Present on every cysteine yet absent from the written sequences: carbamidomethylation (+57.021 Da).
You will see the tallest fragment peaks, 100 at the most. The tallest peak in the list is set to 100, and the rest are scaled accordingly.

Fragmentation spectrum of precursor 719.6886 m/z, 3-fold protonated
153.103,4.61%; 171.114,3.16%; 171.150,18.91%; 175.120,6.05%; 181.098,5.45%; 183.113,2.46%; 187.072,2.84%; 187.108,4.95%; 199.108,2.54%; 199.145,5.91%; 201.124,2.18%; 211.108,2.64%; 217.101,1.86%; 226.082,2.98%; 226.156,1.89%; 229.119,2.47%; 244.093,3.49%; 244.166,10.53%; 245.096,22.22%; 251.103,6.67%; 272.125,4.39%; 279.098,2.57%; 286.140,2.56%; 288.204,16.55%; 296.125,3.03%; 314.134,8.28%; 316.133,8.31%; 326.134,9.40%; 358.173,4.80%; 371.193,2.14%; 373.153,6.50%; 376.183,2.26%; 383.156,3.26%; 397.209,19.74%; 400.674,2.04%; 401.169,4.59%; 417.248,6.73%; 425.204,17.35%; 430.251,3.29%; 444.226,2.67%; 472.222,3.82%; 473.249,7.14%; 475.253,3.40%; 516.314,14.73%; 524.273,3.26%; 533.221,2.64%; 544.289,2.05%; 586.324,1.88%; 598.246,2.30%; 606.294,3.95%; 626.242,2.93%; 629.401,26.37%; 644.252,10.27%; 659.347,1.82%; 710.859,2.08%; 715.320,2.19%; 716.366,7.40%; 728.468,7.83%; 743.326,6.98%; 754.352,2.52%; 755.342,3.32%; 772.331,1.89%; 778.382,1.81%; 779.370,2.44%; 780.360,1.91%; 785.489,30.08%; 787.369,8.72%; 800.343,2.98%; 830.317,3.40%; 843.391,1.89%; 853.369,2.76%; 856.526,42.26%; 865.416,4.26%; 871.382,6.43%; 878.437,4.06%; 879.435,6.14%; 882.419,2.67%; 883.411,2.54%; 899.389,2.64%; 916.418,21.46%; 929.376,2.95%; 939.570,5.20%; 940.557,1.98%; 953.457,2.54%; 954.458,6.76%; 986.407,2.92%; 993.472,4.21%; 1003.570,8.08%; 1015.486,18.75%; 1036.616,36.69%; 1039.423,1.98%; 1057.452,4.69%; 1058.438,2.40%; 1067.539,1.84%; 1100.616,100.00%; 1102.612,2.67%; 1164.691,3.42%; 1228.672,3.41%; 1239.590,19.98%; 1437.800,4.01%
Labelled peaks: 175.120: y1, 288.204: y2, 417.248: y3, 516.314: y4, 629.401: y5, 728.468: y6, 785.489: y7, 856.526: y8, 1003.570: y9, 1100.616: y10, 586.324: y11++, 1228.672: y12, 187.072: b2, 830.317: b8, 986.407: b10, 1057.452: b11, 939.570: y9-CH4SO, 1036.616: y10-CH4SO, 1437.800: y14-H2O, 878.437: y17-NH3++, 296.125: internal DPT-H2O, 314.134: internal DPT, 316.133: internal APM(ox), 373.153: internal GAPM(ox), 472.222: internal PM(ox)AGV, 644.252: internal PTDS(fo)SQ
Best match: ADPTDS(fo)SQVGAPM(ox)AGVLVELR
Confidence: doubtful, 30%
Next best: ADPTDSS(fo)QVGAPM(ox)AGVLVELR [doubtful, 30%]; ADPT(fo)DSSQVGAPM(ox)AGVLVELR [doubtful, 15%]; (fo)-ADPTDSSQVGAPM(ox)AGVLVELR [doubtful, 10%]
Localization is not certain.
Source protein: Pyruvate carboxylase (SMACR_05967, A0A8S8ZUM7)
Protein positions: 1074-1094

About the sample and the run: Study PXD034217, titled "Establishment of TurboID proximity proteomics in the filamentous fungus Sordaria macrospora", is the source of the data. The specimen is from Sordaria macrospora. Sample details: material: mycelium; medium: Sordaria Westergaard's medium with 50 nM biotin and 40 mg/L arginine; time: 4 days growth; treatment: biotin boost 10 µM, 30 min; extract: biotin affinity purification (Strep-Tactin). Enzyme used for proteolysis: trypsin. The measurements were made on Q Exactive HF. Where isotope peaks gave a fragment's charge, it was converted to its singly charged m/z.